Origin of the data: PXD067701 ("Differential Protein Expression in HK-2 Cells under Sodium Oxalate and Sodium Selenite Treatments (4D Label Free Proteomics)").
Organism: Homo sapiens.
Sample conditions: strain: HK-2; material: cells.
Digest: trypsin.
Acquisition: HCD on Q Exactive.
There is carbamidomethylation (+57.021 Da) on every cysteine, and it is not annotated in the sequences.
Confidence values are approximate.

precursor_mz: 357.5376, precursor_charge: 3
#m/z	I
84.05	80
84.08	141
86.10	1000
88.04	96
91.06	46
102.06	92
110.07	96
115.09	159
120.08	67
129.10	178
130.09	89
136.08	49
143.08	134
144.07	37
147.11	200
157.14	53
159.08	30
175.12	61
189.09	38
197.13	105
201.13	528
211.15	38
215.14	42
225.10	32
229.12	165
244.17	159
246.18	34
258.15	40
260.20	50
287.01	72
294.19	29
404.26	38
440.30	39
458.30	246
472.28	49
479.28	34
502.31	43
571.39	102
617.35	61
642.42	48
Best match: DTSHLLSAVK
P(correct): 40%
Observed mass: 1069.591 Da
Marked peaks: 84.08 K-NH3 immonium, 86.10 L/I immonium, 88.04 a1, 110.07 H immonium, 129.10 y1-H2O, 130.09 y1-NH3, 147.11 y1, 189.09 a2, 246.18 y2, 404.26 y4